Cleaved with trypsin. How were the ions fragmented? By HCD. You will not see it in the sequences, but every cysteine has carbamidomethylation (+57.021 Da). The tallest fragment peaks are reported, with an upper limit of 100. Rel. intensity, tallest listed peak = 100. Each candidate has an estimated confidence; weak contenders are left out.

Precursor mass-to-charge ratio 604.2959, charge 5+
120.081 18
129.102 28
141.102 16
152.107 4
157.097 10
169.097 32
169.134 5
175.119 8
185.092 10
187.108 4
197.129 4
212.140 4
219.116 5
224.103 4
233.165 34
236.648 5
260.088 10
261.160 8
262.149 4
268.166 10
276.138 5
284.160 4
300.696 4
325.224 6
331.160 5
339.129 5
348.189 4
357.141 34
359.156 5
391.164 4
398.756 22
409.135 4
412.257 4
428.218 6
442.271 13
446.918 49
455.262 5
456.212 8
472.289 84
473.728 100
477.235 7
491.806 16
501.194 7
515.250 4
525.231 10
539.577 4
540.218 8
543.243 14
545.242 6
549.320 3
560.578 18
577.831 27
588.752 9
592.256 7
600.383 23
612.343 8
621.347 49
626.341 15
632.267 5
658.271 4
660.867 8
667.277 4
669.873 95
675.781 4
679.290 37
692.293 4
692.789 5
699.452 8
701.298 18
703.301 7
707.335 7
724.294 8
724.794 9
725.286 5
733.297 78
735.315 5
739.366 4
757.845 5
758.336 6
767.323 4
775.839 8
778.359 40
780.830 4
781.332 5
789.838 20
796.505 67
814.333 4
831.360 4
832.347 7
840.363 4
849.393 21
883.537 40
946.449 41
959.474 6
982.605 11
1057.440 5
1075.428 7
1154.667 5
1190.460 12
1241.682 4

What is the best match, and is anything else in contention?
1) M(ox)KDNEEREQSSDLTPSGDVSPVKPLSR (confidence 99%)

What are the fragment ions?
175.119: y(1), 262.149: y(2), 472.289: y(4), 236.648: y(4)++, 600.383: y(5), 300.696: y(5)++, 699.452: y(6), 796.505: y(7), 398.756: y(7)++, 883.537: y(8), 442.271: y(8)++, 982.605: y(9), 491.806: y(9)++, 549.320: y(10)++, 577.831: y(11)++, 1241.682: y(12), 621.347: y(12)++, 669.873: y(13)++, 446.918: y(13)+++, 276.138: b(2), 391.164: b(3), 588.752: b(9)++, 632.267: b(10)++, 675.781: b(11)++, 733.297: b(12)++, 789.838: b(13)++, 840.363: b(14)++, 560.578: b(14)+++, 679.290: b(18)+++, 849.393: b(23)+++, 455.262: y(4)-NH3, 612.343: y(12)-H2O++, 660.867: y(13)-H2O++, 212.140: b(2)-CH4SO, 667.277: b(11)-NH3++, 724.294: b(12)-H2O++, 780.830: b(13)-H2O++, 781.332: b(13)-NH3++, 831.360: b(14)-H2O++, 157.097: PS-CO internal, 169.097: VS-H2O internal, 169.134: PV-CO internal, 185.092: PS internal, 187.108: VS internal, 197.129: PV internal, 260.088: SGD internal, 284.160: VSP internal, 325.224: PVK internal, 357.141: PSGD internal, 359.156: SGDV internal, 412.257: SPVK internal, 456.212: PSGDV internal, 543.243: PSGDVS internal, 724.794: b(12)-H2O++ isotope

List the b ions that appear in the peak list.
b2, b3, b9, b10, b11, b12, b13, b14, b18 and b23.